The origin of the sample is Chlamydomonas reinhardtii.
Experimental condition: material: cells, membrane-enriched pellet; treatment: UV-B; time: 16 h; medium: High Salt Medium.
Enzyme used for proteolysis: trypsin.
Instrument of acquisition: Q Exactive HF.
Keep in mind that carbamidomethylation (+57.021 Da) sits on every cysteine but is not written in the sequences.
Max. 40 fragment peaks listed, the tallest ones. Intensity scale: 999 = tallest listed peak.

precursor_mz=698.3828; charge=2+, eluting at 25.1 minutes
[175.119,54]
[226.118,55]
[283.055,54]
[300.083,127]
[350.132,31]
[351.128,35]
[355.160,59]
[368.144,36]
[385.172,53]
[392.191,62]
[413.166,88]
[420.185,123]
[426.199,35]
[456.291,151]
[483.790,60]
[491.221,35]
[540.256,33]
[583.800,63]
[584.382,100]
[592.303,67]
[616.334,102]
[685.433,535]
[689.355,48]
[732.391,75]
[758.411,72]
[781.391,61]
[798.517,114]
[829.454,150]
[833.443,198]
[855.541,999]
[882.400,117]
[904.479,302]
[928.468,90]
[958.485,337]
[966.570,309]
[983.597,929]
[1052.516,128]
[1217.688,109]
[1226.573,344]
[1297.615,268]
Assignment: LVPQEAAAAAAAAGGK
Confidence in the match: highly likely
Alternative assignments: none
Modified residues: none; Elemental formula: C60H102N18O20; Matched intensity: 20%; Bonds covered: 5 of 15; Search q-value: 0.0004; Species: Chlamydomonas reinhardtii; Precursor neutral mass: 1394.751 Da; Order not fixed by the main ion series: L1-V2, P3-Q4, A9-K16
Matched peaks: 616.334 (y8); 758.411 (y10); 829.454 (y11); 958.485 (y12); 592.303 (y14++); 583.800 (y14-NH3++); 833.443 (b9-H2O); 904.479 (b10-H2O)